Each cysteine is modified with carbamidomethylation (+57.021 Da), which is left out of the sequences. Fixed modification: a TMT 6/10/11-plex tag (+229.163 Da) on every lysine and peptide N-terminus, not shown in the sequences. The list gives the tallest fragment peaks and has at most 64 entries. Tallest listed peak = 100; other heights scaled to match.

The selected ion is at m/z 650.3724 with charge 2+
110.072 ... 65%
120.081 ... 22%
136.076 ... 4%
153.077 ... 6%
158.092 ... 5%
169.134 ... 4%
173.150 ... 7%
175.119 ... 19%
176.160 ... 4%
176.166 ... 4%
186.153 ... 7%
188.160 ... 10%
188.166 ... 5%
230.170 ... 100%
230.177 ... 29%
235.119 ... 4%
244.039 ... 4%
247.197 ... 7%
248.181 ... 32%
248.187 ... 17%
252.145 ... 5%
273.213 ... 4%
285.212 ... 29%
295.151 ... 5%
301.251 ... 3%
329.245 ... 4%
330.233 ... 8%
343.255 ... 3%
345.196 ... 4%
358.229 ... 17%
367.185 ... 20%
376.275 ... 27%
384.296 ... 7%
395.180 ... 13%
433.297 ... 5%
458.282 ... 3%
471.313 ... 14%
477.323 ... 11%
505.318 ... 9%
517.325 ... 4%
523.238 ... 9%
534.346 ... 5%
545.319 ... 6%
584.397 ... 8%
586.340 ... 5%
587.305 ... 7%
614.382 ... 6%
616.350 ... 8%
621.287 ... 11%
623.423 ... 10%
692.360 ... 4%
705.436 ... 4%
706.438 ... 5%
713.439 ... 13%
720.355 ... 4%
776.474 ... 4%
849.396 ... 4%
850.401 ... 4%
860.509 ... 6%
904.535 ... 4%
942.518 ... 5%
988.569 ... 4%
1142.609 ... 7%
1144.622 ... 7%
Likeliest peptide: QLIEFQHR
Est. probability: 99%
Alternative assignments: none close
Monoisotopic mass: 1298.7298 Da
Precursor mass error: +0.3 ppm
Share of listed intensity explained: 43%
Backbone bonds with an ion: 7 of 7
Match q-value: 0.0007
Source protein: Protein Hook homolog 1 (HOOK1, Q9UJC3)
Neutral mass: 1298.730 Da
Labelled peaks:
230.170: tag ion
110.072: Imm-H
120.081: Imm-F
175.119: y1
358.229: b1
471.313: b2
713.439: b4
584.397: b3
330.233: a1
587.305: y4
860.509: b5
942.518: y7
295.151: y2-NH3
158.092: y1-NH3
988.569: b6

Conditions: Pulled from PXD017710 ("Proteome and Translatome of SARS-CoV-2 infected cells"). Sample source (organism): Homo sapiens. Sample conditions: run type: fraction series; material: cells; fraction: 5. Proteolysis: trypsin. Mass spectrometer: Q Exactive HF. Fragmentation method: HCD.